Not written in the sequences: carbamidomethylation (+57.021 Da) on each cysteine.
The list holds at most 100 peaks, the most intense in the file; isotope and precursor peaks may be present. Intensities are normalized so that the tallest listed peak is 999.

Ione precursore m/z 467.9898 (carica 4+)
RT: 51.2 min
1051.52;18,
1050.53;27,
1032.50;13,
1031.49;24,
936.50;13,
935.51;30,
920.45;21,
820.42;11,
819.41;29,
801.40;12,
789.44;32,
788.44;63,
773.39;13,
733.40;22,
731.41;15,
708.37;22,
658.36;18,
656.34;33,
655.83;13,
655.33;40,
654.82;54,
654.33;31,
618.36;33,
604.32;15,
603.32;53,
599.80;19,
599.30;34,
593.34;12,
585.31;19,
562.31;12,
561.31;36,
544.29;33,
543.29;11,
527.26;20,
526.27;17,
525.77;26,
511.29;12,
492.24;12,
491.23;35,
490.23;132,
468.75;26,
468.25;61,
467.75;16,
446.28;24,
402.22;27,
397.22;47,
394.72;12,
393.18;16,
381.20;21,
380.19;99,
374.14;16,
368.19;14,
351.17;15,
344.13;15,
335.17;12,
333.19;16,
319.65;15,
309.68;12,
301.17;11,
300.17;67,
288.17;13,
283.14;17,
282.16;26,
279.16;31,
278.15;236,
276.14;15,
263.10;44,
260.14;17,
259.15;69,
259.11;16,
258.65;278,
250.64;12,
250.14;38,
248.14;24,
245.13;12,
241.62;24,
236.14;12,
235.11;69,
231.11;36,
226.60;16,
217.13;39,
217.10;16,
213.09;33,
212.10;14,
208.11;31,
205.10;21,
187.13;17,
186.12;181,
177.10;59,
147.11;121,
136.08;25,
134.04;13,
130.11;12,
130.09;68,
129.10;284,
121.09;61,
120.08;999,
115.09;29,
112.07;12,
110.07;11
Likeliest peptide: GKNPFQFDFGKLPDMK
Probability: 99%
Could also be: none
PTMs: none; Chemical formula: C87H129N21O23S; Theoretical neutral mass: 1867.9291 Da; Error: +0.5 ppm; Share of listed intensity explained: 75%; Backbone bonds with an ion: 14 of 15; Protein's organism: Arabidopsis thaliana; Precursor neutral mass: 1867.930 Da; Order taken from the database: G1-K2
Labelled peaks:
y1	147.11
y2	278.15
y3	393.18
y4	490.23
y5	603.32
y6	731.41
y7	788.44
y7^2	394.72
y8	935.51
y9	1050.53
y9^2	525.77
y10^2	599.30
b2	186.12
b3	300.17
b4	397.22
b5	544.29
y1-18	129.10
y1-17	130.09
y2-18	260.14
y5-18	585.31
y11-17^2	654.82
b3-18	282.16
b3-17	283.14
b4-17	380.19
b5-17	527.26
b6-18	654.33
b7-18	801.40
internal FG-28	177.10
internal FG	205.10
internal NP	212.10
internal PD	213.09
internal PF-28	217.13
internal FD-28	235.11
internal PF	245.13
internal FQ-28	248.14
internal FD	263.10
internal FQ	276.14
internal FGK	333.19
internal PDM	344.13
internal FGKL	446.28
Imm-F	120.08
Imm-F 13C	121.09
y1-18 13C	130.11
b2 13C	187.13
y2 13C	279.16
b3 13C	301.17
b4-17 13C	381.20
y4 13C	491.23
y4 13C2	492.24
y9^2 13C	526.27
y10^2 13C	599.80
y5 13C	604.32
y11-17^2 13C	655.33
y11-17^2 13C2	655.83
y7 13C	789.44
y8 13C	936.50
y9 13C	1051.52

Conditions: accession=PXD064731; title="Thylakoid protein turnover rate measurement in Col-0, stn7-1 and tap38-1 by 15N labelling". Sample source (organism): Arabidopsis thaliana. Thylakoid proteins reduced (TCEP), alkylated (iodoacetamide), trypsin in-solution digest, C18 desalting; nano-LC (Ultimate 3000, PepMap C18) on Orbitrap Exploris 240 with a long acetonitrile gradient; 15N metabolic labelling for turnover. The sample: strain: Col-0; genotype: wild type; treatment: 15N metabolic labelling. Proteolysis: trypsin. Run on Orbitrap Exploris 240, fragmented with HCD.